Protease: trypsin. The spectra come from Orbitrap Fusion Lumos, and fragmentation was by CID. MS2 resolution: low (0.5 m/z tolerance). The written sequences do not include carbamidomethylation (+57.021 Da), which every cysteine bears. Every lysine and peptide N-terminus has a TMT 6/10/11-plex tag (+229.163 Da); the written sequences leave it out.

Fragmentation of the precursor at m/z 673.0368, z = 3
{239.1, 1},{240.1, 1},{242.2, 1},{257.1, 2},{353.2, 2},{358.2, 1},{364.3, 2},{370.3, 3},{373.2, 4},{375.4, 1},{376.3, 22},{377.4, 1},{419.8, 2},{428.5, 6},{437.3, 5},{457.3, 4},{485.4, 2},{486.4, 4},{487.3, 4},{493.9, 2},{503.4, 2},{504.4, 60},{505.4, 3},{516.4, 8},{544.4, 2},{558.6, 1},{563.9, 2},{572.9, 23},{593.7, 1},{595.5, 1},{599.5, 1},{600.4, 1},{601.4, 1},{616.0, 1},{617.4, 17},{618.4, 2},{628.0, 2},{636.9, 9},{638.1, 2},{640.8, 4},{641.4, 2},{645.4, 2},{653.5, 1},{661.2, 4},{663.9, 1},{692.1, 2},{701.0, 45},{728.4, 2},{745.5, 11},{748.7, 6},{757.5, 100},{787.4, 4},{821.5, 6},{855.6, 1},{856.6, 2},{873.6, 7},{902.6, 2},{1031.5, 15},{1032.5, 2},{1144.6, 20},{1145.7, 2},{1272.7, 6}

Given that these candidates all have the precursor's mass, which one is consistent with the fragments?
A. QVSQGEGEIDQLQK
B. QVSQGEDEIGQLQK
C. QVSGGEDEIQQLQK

C.

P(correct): 99%
Assigned peaks: y4++ at 373.2; y1 at 376.3; y1 isotope at 377.4; y5++ at 437.3; b2 at 457.3; y2-H2O at 486.4; y6++ at 493.9; y2 at 504.4; y2 isotope at 505.4; b3 at 544.4; b9++ at 572.9; y3 at 617.4; y3 isotope at 618.4; b10++ at 636.9; b11-H2O++ at 692.1; b11++ at 701.0; y4 at 745.5; b12++ at 757.5; b6 at 787.4; y5-NH3 at 856.6; y5 at 873.6; b7 at 902.6; b8 at 1031.5; b8 isotope at 1032.5; b9 at 1144.6; b9 isotope at 1145.7; b10 at 1272.7